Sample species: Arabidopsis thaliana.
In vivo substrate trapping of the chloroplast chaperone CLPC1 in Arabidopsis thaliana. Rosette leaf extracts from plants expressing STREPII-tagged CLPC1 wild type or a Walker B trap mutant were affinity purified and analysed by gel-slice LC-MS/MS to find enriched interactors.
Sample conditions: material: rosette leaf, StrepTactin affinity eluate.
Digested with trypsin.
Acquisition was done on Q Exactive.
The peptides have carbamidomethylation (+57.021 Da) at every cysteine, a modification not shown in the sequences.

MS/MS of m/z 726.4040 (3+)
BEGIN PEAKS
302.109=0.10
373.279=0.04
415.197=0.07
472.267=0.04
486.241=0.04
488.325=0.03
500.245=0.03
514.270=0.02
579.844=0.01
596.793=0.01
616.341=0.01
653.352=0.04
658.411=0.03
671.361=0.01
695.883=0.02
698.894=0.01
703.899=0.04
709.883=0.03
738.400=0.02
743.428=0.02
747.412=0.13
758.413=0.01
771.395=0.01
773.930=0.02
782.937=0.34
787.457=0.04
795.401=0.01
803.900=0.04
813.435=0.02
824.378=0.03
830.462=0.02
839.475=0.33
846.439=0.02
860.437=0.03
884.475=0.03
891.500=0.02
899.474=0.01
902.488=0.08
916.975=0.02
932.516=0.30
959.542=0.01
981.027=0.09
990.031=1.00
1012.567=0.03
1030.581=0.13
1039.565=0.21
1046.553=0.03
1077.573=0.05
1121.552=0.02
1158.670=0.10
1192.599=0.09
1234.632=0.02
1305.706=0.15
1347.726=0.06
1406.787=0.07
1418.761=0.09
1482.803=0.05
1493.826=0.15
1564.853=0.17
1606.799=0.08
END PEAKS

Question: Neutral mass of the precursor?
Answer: Take the m/z, subtract 1.00728, multiply what remains by 3, and you get 2176.190 Da.

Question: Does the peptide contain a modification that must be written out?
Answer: No.

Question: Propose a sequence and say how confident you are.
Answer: {"VVDWLASTFKKDEGIDLLK": "99%"}

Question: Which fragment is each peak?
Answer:
y3+: 373.28
int DWL: 415.20
b4+: 500.25
int VDWL: 514.27
y10++: 579.84
y6+: 658.41
b12++: 695.88
y12++: 703.90
y13-H2O++: 738.40
y13++: 747.41
b7+: 771.40
y14-H2O++: 773.93
y14++: 782.94
y7+: 787.46
y15-H2O++: 830.46
y15++: 839.48
y8-H2O+: 884.48
y8+: 902.49
y16++: 932.52
y17-H2O++: 981.03
y17++: 990.03
y9-H2O+: 1012.57
y9+: 1030.58
y18++: 1039.57
y10+: 1158.67
y12+: 1406.79
y13+: 1493.83
y14+: 1564.85